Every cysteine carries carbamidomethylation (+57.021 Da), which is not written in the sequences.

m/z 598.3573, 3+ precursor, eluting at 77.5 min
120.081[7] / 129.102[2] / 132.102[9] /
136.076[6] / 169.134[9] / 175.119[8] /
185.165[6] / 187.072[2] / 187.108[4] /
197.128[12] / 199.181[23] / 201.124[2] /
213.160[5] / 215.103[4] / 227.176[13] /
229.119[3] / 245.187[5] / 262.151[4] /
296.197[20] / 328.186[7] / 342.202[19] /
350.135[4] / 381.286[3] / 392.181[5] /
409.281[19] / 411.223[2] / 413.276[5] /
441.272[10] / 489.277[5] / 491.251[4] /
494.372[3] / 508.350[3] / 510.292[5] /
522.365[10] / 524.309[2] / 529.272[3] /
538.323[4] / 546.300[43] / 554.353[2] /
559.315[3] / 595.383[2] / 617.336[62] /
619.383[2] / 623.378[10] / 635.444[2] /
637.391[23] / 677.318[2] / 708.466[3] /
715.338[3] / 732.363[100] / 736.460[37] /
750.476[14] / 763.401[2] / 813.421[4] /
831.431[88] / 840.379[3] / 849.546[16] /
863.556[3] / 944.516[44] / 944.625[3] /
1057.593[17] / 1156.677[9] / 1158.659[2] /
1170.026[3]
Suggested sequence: LLDVPVVLIVDAGNLSR
Estimated probability: 0.99
Close rivals: none in contention
Modified residues: none | Molecular formula: C81H141N21O24 | Calculated mass: 1792.0458 Da | Precursor mass error: +2.4 ppm | Share of listed intensity explained: 86% | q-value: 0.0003 | Measured neutral mass: 1792.050 Da
Fragment matches:
120.081[7] none / 129.102[2] none / 132.102[9] none /
136.076[6] none / 169.134[9] internal-VP-CO / 175.119[8] y1 /
185.165[6] internal-VL-CO / 187.072[2] internal-DA / 187.108[4] internal-DV-CO /
197.128[12] internal-VP / 199.181[23] a2 / 201.124[2] internal-LS /
213.160[5] internal-VL / 215.103[4] internal-DV / 227.176[13] b2 /
229.119[3] internal-LD / 245.187[5] none / 262.151[4] y2 /
296.197[20] internal-VPV / 328.186[7] internal-LDV / 342.202[19] b3 /
350.135[4] none / 381.286[3] none / 392.181[5] none /
409.281[19] internal-PVVL / 411.223[2] internal-DVPV / 413.276[5] a4 /
441.272[10] b4 / 489.277[5] y4 / 491.251[4] none /
494.372[3] none / 508.350[3] none / 510.292[5] none /
522.365[10] internal-PVVLI / 524.309[2] none / 529.272[3] y5-NH3 /
538.323[4] b5 / 546.300[43] y5 / 554.353[2] none /
559.315[3] none / 595.383[2] none / 617.336[62] y6 /
619.383[2] b6-H2O / 623.378[10] none / 635.444[2] none /
637.391[23] b6 / 677.318[2] none / 708.466[3] a7 /
715.338[3] y7-NH3 / 732.363[100] y7 / 736.460[37] b7 /
750.476[14] none / 763.401[2] none / 813.421[4] y8-H2O /
831.431[88] y8 / 840.379[3] none / 849.546[16] b8 /
863.556[3] none / 944.516[44] y9 / 944.625[3] b9-H2O /
1057.593[17] y10 / 1156.677[9] y11 / 1158.659[2] none /
1170.026[3] none

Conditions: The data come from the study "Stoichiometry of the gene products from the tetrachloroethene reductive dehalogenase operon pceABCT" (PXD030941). Proteolysis: trypsin. The data come from Orbitrap Exploris 480.